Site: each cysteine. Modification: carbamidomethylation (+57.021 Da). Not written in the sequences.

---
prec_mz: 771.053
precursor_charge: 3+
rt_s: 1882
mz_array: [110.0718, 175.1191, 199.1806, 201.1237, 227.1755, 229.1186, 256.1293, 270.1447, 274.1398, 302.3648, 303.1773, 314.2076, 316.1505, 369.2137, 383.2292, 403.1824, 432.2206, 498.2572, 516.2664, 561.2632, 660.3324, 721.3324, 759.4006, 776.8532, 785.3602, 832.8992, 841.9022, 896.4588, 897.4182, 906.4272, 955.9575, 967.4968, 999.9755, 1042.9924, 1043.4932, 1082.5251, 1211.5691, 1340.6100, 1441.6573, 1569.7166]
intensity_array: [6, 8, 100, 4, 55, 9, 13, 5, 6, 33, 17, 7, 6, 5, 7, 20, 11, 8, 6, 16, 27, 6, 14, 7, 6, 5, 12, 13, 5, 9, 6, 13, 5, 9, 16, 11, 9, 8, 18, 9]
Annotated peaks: 175.1191 is y1 +R, 303.1773 is y2 +Q, 432.2206 is y3 +E, 561.2632 is y4 +E, 660.3324 is y5 +V, 759.4006 is y6 +V, 896.4588 is y7 +H, 967.4968 is y8 +A, 1082.5251 is y9 +D, 1211.5691 is y10 +E, 1340.6100 is y11 +E, 1441.6573 is y12 +T, 721.3324 is y12(2+), 1569.7166 is y13 +Q, 785.3602 is y13(2+), 841.9022 is y14(2+) +I, 906.4272 is y15(2+) +E, 955.9575 is y16(2+) +V, 1042.9924 is y18(2+) +SS, 227.1755 is b2 +IL, 314.2076 is b3 +S, 776.8532 is y13-NH3(2+), 832.8992 is y14-H2O(2+), 897.4182 is y15-H2O(2+), 383.2292 is b4-H2O, 199.1806 is a2, 201.1237 is internal LS, 229.1186 is internal VE, 256.1293 is internal SSV-H2O, 274.1398 is internal SSV, 316.1505 is internal SVE, 403.1824 is internal SSVE, 110.0718 is imm(H), 1043.4932 is y18(2+)+i
First choice: ILSSVEIQTEEDAHVVEEQR
Conf.: 0.99
Other contenders: none found
PTMs: none | Molecular formula: C97H159N27O38 | Bonds covered: 18 of 19 | Protein match: Protein translocase subunit SecA (secA, Q5ZVH7) | Organism: Legionella pneumophila | Measured neutral mass: 2310.137 Da | Order not fixed by the main ion series: none

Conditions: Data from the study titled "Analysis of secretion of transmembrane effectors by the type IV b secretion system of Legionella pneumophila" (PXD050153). Source species: Legionella pneumophila. For digestion, trypsin was used. Data were collected with HCD fragmentation on Q Exactive.